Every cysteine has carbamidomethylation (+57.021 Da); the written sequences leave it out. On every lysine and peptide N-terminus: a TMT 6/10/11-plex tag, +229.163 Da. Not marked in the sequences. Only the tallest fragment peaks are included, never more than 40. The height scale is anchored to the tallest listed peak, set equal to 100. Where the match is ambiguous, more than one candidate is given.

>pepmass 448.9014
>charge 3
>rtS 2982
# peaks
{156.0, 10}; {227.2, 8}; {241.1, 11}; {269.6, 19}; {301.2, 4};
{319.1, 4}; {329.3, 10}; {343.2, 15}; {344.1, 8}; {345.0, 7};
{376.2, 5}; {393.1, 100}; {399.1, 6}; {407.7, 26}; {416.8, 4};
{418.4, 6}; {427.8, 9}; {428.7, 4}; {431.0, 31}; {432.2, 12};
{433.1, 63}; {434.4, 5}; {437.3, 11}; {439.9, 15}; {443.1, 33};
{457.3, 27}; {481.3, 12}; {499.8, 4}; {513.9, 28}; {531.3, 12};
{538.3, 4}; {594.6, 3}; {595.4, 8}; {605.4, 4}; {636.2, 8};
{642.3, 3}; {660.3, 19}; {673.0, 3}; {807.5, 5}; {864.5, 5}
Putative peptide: NHGFEVLYH
Reliability: 0.99
Mods: only the fixed ones
Formula: C60[13C]4H90N15[15N]O16
Share of listed intensity explained: 56%
Protein match: F-BAR domain only protein 1 (FCHO1, O14526)
Neutral mass: 1343.682 Da
Termini: one end was not made by the enzyme
Fragment ions:
y7++: 433.1
precursor-H2O+++: 443.1
b7++: 513.9
b6++: 457.3
b5++: 407.7
b3++: 269.6
y5+: 660.3
b4++: 343.2
y3+: 432.2
y4+: 531.3
b2+: 481.3
b2++: 241.1
y1+: 156.0
b8++: 595.4
y7+: 864.5
y6+: 807.5
b3+: 538.3
y2+: 319.1
y2-H2O+: 301.2
y5-H2O+: 642.3

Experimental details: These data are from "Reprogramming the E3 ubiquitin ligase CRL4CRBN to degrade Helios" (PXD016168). Taxon: Homo sapiens. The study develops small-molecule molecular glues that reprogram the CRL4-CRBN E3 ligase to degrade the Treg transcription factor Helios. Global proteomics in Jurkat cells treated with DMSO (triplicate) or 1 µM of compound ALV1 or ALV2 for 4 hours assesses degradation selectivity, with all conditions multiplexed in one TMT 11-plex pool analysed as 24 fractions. Protein cleavage by trypsin. MS2 spectra: CID, acquired on Orbitrap Fusion Lumos. Fragments were measured at unit resolution, so match them within 0.5 m/z.